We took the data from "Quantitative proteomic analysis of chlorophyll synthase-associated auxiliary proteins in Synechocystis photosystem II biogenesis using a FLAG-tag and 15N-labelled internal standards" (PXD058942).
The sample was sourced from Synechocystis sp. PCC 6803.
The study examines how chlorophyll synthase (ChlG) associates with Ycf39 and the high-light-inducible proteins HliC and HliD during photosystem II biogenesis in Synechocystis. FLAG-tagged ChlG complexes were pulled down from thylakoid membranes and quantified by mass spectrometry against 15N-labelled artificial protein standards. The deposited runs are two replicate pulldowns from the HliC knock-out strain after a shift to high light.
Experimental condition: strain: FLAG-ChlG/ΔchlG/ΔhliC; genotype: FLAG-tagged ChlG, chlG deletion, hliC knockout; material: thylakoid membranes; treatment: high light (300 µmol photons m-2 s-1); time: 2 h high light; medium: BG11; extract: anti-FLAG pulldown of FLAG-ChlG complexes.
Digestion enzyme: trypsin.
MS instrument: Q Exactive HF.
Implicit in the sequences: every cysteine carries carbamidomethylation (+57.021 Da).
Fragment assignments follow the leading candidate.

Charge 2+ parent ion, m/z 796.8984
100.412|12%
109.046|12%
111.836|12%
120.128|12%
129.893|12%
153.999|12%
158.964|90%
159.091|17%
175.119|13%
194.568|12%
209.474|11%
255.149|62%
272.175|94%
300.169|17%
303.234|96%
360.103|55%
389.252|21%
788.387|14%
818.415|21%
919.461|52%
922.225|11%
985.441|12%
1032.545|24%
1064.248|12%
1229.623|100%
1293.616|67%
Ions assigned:
159.091 imm. W
175.119 y1
272.175 a2
300.169 b2
389.252 y3
788.387 precursor-17^2+
818.415 y6
919.461 y7
1032.545 y8
1229.623 y11-64
1293.616 y11
Proposed peptide: WLGGM[+15.9949]LTNWETIR (99%)
Mods: oxidation on M5
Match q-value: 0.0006
Protein's organism: Synechocystis sp.
Observed mass: 1591.782 Da